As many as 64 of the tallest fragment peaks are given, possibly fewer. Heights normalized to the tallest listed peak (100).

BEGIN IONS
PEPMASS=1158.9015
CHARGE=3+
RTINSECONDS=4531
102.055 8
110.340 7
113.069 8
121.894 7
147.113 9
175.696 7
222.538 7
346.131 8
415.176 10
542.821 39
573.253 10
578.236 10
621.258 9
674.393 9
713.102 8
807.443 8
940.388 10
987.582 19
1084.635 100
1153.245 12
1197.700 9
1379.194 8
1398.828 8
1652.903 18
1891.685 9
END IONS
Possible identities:
1) VSEEQFNTFYYNHYPSDGVLPPTLDTLSIK	low
Observed mass: 3473.683 Da
Peaks accounted for: 147.113: y1 +K; 987.582: y9; 1084.635: y10 +P; 542.821: y10^2+; 1197.700: y11 +L; 1652.903: y16; 573.253: b5; 415.176: int. YNH; 578.236: int. YYNH; 102.055: immonium E

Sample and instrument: Sampled organism(s): Saccharomyces cerevisiae. Experimental condition: material: mitochondria; genotype: fmp40 deletion; method: Orbitrap Exploris 480, DDA positive mode. Peptides were generated by digestion with trypsin. Fragmentation by HCD.